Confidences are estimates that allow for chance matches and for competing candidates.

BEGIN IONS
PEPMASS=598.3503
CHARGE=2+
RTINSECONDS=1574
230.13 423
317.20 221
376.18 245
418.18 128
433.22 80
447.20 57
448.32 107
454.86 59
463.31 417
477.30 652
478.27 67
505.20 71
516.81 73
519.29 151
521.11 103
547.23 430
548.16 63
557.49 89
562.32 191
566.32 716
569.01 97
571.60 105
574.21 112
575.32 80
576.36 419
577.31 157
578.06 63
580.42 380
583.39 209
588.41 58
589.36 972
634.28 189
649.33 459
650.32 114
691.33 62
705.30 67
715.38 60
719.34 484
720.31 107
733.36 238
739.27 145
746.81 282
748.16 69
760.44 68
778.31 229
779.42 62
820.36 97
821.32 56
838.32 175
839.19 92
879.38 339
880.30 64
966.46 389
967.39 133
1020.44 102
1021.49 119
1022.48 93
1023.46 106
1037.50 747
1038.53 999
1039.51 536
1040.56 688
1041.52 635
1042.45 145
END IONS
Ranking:
1. [TMT6plex]-STESVSK[TMT6plex] - 99%
PTMs: a TMT 6/10/11-plex tag on the N-terminus and a TMT 6/10/11-plex tag on K7
Chemical formula: C45[13C]8H92N10[15N]2O18
Bond coverage: 6 of 6
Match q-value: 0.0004
Organism: Mus musculus
Assigned peaks: 317.20: b1, 376.18: y1, 418.18: b2, 463.31: y2, 519.29: a3, 547.23: b3, 548.16: b3 M+1, 562.32: y3, 589.36: prec-H2O²⁺, 634.28: b4, 649.33: y4, 650.32: y4 M+1, 705.30: a5, 715.38: b5-H2O, 733.36: b5, 760.44: y5-H2O, 778.31: y5, 779.42: y5 M+1, 820.36: b6, 821.32: b6 M+1, 879.38: y6, 880.30: y6 M+1

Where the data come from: The sample is from Mus musculus. Peptides were produced with trypsin as the protease. The instrument was Orbitrap Fusion Lumos, and the fragmentation method was CID. Fragment tolerance: 0.5 m/z.